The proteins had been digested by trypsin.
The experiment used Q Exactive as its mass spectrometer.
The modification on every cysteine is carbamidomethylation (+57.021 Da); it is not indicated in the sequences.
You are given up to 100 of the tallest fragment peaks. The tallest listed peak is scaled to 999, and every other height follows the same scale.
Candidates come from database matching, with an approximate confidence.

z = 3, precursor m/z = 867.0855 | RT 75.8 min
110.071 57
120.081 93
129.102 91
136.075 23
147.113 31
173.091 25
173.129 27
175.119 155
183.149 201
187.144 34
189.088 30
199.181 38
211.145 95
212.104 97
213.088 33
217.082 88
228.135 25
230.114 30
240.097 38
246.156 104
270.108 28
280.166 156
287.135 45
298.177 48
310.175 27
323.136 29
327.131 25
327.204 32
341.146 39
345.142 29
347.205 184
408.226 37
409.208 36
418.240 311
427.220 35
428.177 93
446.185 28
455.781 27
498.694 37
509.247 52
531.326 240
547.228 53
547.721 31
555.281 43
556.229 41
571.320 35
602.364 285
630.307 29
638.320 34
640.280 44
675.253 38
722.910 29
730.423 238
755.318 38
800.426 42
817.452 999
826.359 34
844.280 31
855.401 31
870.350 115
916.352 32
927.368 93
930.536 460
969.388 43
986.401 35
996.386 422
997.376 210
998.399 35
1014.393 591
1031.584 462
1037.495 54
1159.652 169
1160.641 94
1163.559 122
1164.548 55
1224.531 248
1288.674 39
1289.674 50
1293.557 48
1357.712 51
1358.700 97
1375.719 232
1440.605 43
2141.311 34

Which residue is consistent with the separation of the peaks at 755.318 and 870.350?
The residue mass of aspartate (D) is 115.027, which matches the gap of 115.032.

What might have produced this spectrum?
VASHNMDDGSPISEQTISQALATAR [0.99]

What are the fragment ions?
{"175.119": "y1", "246.156": "y2", "347.205": "y3", "418.240": "y4", "531.326": "y5", "602.364": "y6", "730.423": "y7", "817.452": "y8", "930.536": "y9", "1031.584": "y10", "1159.652": "y11", "1288.674": "y12", "1375.719": "y13", "509.247": "b5", "640.280": "b6", "755.318": "b7", "870.350": "b8", "927.368": "b9", "1014.393": "b10", "556.229": "b11^2+", "1224.531": "b12", "1440.605": "b14", "800.426": "y8-17", "571.320": "y11-18^2+", "1357.712": "y13-18", "1358.700": "y13-17", "1037.495": "y20-17^2+", "996.386": "b10-18", "997.376": "b10-17", "498.694": "b10-18^2+", "547.228": "b11-18^2+", "547.721": "b11-17^2+", "1293.557": "b13-18", "826.359": "b16-18^2+", "986.401": "a10", "173.091": "internal AT", "183.149": "internal PI-28", "189.088": "internal SE-28", "211.145": "internal PI", "212.104": "internal QT-18", "217.082": "internal SE", "230.114": "internal QT", "280.166": "internal SPI-18", "287.135": "internal SQA", "298.177": "internal SPI", "327.131": "internal SEQ-18", "345.142": "internal SEQ", "427.220": "internal PISE", "446.185": "internal SEQT", "555.281": "internal PISEQ", "110.071": "imm H", "1289.674": "y12 iso1"}

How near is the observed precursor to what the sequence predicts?
We calculate m/z 867.0854, so the error is +0.1 ppm.

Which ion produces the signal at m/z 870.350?
You are looking at b8 at m/z 870.350, which corresponds to the first 8 residues (VASHNMDD), charge 1+.